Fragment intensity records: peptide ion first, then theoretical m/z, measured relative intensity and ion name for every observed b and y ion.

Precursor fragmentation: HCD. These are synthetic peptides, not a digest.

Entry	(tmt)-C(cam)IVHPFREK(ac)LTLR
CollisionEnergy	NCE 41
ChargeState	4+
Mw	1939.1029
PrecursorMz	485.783
- 175.119:47 (y1)
- 288.203:6 (y2)
- 389.251:10 (y3)
- 390.201:100 (b1)
- 479.296:8 (y7^2)
- 502.335:5 (y4)
- 503.285:82 (b2)
- 552.830:24 (y8^2)
- 601.356:79 (y9^2)
- 602.353:77 (b3)
- 669.886:11 (y10^2)
- 672.440:6 (y5)
- 719.895:7 (b9^2)
- 739.412:6 (b4)
- 801.483:14 (y6)
$$$$

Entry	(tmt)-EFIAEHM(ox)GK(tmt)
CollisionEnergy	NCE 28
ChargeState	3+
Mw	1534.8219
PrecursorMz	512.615
- 290.670:8 (y3^2)
- 359.199:62 (y4^2)
- 376.276:8 (y1)
- 423.721:4 (y5^2)
- 433.297:69 (y2)
- 459.239:4 (y6^2)
- 478.756:100 (b6^2)
- 506.281:19 (b2)
- 552.273:38 (b7^2)
- 580.333:35 (y3)
- 619.365:12 (b3)
- 690.402:15 (b4)
- 819.445:42 (b5)
$$$$

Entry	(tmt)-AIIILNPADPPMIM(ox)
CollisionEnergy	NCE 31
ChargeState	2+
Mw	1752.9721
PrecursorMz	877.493
- 166.053:6 (y1)
- 279.137:12 (y2)
- 301.207:4 (b1)
- 410.178:1 (y3)
- 414.291:13 (b2)
- 507.231:13 (y4)
- 527.375:24 (b3)
- 604.283:100 (y5)
- 640.460:34 (b4)
- 719.310:4 (y6)
- 753.544:34 (b5)
- 867.586:45 (b6)
- 887.400:3 (y8)
- 964.639:2 (b7)
- 1035.676:8 (b8)
- 1150.703:39 (b9)
$$$$

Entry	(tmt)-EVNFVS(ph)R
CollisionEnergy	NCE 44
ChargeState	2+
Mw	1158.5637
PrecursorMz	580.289
- 175.119:24 (y1)
- 359.213:65 (b1)
- 401.186:1 (y6^2)
- 458.281:43 (b2)
- 572.324:100 (b3)
- 719.393:24 (b4)
- 818.461:3 (b5)
$$$$

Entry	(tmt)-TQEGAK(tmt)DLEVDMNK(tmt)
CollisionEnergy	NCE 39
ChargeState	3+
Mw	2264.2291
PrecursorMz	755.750
- 331.218:31 (b1)
- 376.276:60 (y1)
- 459.276:16 (b2)
- 490.319:23 (y2)
- 537.321:13 (b6^2)
- 588.319:26 (b3)
- 594.835:100 (b7^2)
- 621.359:66 (y3)
- 645.341:19 (b4)
- 651.377:11 (b8^2)
- 715.898:42 (b9^2)
- 736.386:31 (y4)
- 765.432:10 (b10^2)
- 775.437:5 (y9^2)
- 822.946:47 (b11^2)
- 835.455:27 (y5)
- 839.466:16 (y11^2)
- 945.488:6 (b13^2)
- 964.497:10 (y6)
- 1077.581:18 (y7)
- 1188.662:5 (b7)
$$$$

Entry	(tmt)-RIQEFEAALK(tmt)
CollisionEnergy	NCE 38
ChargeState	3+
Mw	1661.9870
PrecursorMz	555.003
- 193.639:5 (b1^2)
- 245.184:4 (y2^2)
- 250.181:2 (b2^2)
- 314.211:8 (b3^2)
- 376.276:81 (y1)
- 378.732:40 (b4^2)
- 386.271:7 (b1)
- 452.266:21 (b5^2)
- 489.360:70 (y2)
- 499.355:8 (b2)
- 516.787:100 (b6^2)
- 552.306:65 (b7^2)
- 560.397:62 (y3)
- 587.825:39 (b8^2)
- 627.414:3 (b3)
- 631.434:55 (y4)
- 644.367:8 (b9^2)
- 756.457:11 (b4)
- 760.477:22 (y5)
- 903.525:5 (b5)
- 907.545:8 (y6)
- 1032.568:12 (b6)
- 1036.588:2 (y7)
- 1103.605:7 (b7)
- 1174.642:11 (b8)
- 1287.726:4 (b9)
$$$$

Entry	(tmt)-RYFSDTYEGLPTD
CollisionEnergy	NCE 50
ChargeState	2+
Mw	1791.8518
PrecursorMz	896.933
- 134.045:14 (y1)
- 235.092:100 (y2)
- 332.145:34 (y3)
- 386.271:49 (b1)
- 500.258:9 (b6^2)
- 549.335:5 (b2)
- 581.790:4 (b7^2)
- 696.403:8 (b3)
- 783.435:12 (b4)
- 898.462:67 (b5)
- 999.510:5 (b6)
$$$$

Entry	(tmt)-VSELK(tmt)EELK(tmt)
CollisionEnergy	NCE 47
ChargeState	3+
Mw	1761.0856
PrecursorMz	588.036
- 329.239:83 (b1)
- 376.276:100 (y1)
- 416.271:43 (b2)
- 489.360:61 (y2)
- 508.331:10 (b5^2)
- 545.313:95 (b3)
- 552.855:7 (y5^2)
- 572.853:15 (b6^2)
- 609.397:11 (y6^2)
- 618.402:44 (y3)
- 637.374:26 (b7^2)
- 658.397:45 (b4)
- 673.918:4 (y7^2)
- 693.916:5 (b8^2)
- 717.434:21 (y8^2)
- 747.445:49 (y4)
- 1104.703:4 (y5)
$$$$